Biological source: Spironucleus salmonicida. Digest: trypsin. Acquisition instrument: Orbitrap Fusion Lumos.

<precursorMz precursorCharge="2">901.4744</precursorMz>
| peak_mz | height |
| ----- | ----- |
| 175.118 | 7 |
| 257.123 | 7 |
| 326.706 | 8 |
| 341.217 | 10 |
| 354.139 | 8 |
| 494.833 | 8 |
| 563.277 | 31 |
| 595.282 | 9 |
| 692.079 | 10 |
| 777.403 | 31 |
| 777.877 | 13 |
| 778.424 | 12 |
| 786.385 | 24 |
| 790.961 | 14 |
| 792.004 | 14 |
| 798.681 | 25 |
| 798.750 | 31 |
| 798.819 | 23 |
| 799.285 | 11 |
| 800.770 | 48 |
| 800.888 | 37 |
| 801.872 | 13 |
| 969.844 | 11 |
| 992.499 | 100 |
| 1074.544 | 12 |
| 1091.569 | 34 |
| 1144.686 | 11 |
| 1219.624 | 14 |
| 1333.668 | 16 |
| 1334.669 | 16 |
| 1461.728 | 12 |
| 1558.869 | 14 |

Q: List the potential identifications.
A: LVQQNQVSQTLSDSVR
Probability correct: 0.99
Not ruled out: none

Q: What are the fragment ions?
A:
175.12  y1+
563.28  y5+
777.40  y7+
992.50  y9+
1091.57  y10+
1219.62  y11+
1333.67  y12+
1461.73  y13+
341.22  b3+
1074.54  y10-NH3+
786.39  y14-H2O++
257.12  int QQ
1334.67  y12+ M+1

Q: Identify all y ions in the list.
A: y1, y5, y7, y9, y10, y11, y12 and y13.

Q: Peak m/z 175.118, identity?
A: m/z 175.118 is identified as y1+, representing the last residue (R), charge 1+.

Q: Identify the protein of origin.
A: Tetratricopeptide repeat-containing protein (SS50377_14054, V6LZ03), residues 282 to 297.